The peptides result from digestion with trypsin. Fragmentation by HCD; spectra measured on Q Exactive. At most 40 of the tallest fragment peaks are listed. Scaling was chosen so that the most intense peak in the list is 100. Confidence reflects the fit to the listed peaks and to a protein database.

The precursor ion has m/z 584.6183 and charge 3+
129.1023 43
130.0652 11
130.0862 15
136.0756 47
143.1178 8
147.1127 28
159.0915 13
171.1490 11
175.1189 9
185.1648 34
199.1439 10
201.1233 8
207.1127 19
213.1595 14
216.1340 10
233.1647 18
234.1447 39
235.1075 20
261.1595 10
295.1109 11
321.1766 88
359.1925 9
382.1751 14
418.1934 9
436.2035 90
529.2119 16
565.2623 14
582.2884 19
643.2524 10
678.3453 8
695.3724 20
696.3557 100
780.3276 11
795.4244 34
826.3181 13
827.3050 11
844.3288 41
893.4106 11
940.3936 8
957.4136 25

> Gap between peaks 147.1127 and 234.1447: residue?
It works out to 87.0320, which fits serine (S) (residue mass 87.0320).

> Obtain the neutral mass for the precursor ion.
1750.833 Da. Working: subtract the proton mass 1.00728 from the m/z, then multiply by 3.

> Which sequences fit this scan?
{"YAFM[+15.9949]GGSNLVIFN[+0.9840]SSK": "good"}

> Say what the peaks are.
y1-H2O	129.1023
y1-NH3	130.0862
imm Y	136.0756
y1	147.1127
int. LV-CO	185.1648
a2	207.1127
int. LV	213.1595
y2-H2O	216.1340
int. IF-CO	233.1647
y2	234.1447
b2	235.1075
int. IF	261.1595
int. FM[+15.9949]	295.1109
y3	321.1766
b3	382.1751
y4-H2O	418.1934
y4	436.2035
b4	529.2119
y5-H2O	565.2623
b6	643.2524
y6-H2O	678.3453
y6	696.3557
b8-CH4SO	780.3276
y7	795.4244
b8-H2O	826.3181
b8-NH3	827.3050
b8	844.3288
b9-CH4SO	893.4106
b9-NH3	940.3936
b9	957.4136

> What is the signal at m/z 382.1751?
At m/z 382.1751 the ion is b3, which denotes the first 3 residues (YAF), charge 1+.

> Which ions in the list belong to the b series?
b2, b3, b4, b6, b8 and b9.

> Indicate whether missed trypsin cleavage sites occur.
Missed cleavages: none.

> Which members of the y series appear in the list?
y1, y2, y3, y4, y6 and y7.